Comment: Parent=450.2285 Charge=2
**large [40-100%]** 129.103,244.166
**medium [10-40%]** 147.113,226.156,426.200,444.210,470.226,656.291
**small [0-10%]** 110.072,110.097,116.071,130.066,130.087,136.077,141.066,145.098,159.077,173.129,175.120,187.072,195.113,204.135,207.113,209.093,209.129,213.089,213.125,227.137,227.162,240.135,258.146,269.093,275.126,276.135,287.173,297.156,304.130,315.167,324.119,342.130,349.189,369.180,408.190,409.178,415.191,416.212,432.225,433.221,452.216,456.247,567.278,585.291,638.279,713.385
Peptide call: GEKEPDPK [99%]
Mods: none
Elemental formula: C38H62N10O15
Bonds covered: 5 of 7
From protein: Interferon regulatory factor 1 (IRF1, P10914)
Specificity: one end was not made by the enzyme
Stretches of unproven order: G1-E2, P5-D6
Ion assignments:
244.17  y2+
129.10  y1-H2O+
444.21  b4+
147.11  y1+
226.16  y2-H2O+
656.29  b6+
426.20  b4-H2O+
470.23  internal-KEPD
315.17  b3+
240.14  internal-EK-H2O
130.09  y1-NH3+
456.25  y4+
159.08  a2+
297.16  b3-H2O+
187.07  b2+
638.28  b6-H2O+
258.15  internal-EK
713.39  y6+
416.21  a4+
287.17  a3+
324.12  internal-EPD-H2O
585.29  y5+
227.14  y2-NH3+
567.28  y5-H2O+
213.09  internal-PD
342.13  internal-EPD

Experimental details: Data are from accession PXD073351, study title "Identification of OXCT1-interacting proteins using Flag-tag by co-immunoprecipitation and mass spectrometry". Sample: Homo sapiens. Conditions of this sample: strain: Huh7; material: cells; extract: Flag immunoprecipitate, in-gel trypsin digest. The sample was digested using trypsin. Spectra were acquired by HCD fragmentation; the instrument was Q Exactive HF-X.